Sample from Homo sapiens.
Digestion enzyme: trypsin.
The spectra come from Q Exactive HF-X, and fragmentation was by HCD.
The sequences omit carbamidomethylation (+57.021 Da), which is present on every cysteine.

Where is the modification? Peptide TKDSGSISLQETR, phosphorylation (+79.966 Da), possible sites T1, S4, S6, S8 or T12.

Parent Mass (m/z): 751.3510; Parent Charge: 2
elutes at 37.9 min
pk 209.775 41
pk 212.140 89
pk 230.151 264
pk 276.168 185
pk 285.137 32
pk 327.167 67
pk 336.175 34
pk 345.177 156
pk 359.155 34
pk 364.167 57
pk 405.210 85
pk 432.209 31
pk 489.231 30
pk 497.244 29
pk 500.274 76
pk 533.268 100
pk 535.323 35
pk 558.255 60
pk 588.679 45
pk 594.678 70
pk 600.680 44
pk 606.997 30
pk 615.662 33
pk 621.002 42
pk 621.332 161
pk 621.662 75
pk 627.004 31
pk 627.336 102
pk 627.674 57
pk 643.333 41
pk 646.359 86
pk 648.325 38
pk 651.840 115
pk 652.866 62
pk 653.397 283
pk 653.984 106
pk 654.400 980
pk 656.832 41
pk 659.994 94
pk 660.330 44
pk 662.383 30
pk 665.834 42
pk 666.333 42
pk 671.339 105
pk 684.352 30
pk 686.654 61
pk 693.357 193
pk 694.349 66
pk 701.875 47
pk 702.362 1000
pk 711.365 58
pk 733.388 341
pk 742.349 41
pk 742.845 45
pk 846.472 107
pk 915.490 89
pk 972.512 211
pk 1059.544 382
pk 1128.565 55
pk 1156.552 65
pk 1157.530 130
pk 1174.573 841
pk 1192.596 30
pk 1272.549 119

Site = S6; peptide = TKDSGS[+79.9663]ISLQETR. Judged by b4 at 432.209 and b5 at 489.231, the fit is to S6 and not to S4. The ions y6 at 733.388 and y7 at 846.472 fit S6 and not S8. The site that agrees with b2 at 230.151, b3 at 345.177 and y10 at 1157.530 is S6 and not T1.

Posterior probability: 0.99
Explained peaks:
m/z 212.140: b2-H2O
m/z 230.151: b2
m/z 276.168: y2
m/z 327.167: b3-H2O
m/z 336.175: b7-H3PO4^2
m/z 345.177: b3
m/z 359.155: int QET
m/z 405.210: y3
m/z 432.209: b4
m/z 489.231: b5
m/z 533.268: y4
m/z 558.255: b6-H3PO4
m/z 646.359: y5
m/z 651.840: y12-H3PO4^2
m/z 671.339: b7-H3PO4
m/z 702.362: precursor-H3PO4^2
m/z 733.388: y6
m/z 742.349: precursor-H2O^2
m/z 742.845: precursor-NH3^2
m/z 846.472: y7
m/z 915.490: y8-H3PO4
m/z 972.512: y9-H3PO4
m/z 1059.544: y10-H3PO4
m/z 1128.565: b11-H3PO4
m/z 1157.530: y10
m/z 1174.573: y11-H3PO4
m/z 1272.549: y11